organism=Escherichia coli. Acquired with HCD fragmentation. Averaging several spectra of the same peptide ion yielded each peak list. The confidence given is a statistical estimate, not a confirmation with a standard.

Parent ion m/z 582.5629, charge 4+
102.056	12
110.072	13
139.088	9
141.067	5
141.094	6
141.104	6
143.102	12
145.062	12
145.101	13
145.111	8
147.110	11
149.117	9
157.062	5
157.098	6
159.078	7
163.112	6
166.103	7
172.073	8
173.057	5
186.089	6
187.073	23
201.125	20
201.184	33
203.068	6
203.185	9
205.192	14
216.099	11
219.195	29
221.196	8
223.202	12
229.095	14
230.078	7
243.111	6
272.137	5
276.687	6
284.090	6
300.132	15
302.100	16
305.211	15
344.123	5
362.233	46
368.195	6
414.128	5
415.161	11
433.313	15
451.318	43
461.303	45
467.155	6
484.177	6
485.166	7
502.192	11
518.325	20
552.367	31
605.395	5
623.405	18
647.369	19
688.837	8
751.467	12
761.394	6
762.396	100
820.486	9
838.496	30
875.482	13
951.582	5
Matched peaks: {"immonium E": 102.06, "int(SG)": 145.06, "int(VG)": 157.10, "int(GE-CO)": 159.08, "int(GN)": 172.07, "int(DG)": 173.06, "int(NA)": 186.09, "int(GE)": 187.07, "int(IS)": 201.13, "int(SD)": 203.07, "int(SGA)": 216.10, "int(GGN)": 229.10, "int(DGG)": 230.08, "int(GNA)": 243.11, "y2(2+)": 276.69, "int(GED-H2O)": 284.09, "int(GGNA)": 300.13, "int(GED)": 302.10, "cleaved tag": 305.21, "int(DGGN)": 344.12, "b1": 362.23, "a2": 433.31, "y1": 451.32, "b2": 461.30, "b3": 518.33, "y2": 552.37, "y3-H2O": 605.40, "y3": 623.41, "b4": 647.37, "y5": 751.47, "b5": 762.40, "y6-H2O": 820.49, "y6": 838.50, "b6": 875.48, "y7": 951.58}
Likeliest peptide: [iTRAQ8plex]-GVGEDISDGGNAISGAATK[iTRAQ8plex]
Conf.: 0.99
Modifications: an iTRAQ 8-plex tag on the N-terminus and an iTRAQ 8-plex tag on K19; Theoretical neutral mass: 2326.2226 Da; Matched intensity: 68%; Source protein: Entericidin B (ecnB, P0ADB7); Protein positions: 27-45; Taxon: Escherichia coli; Residues the ladder does not order: S7-A12, G15-A16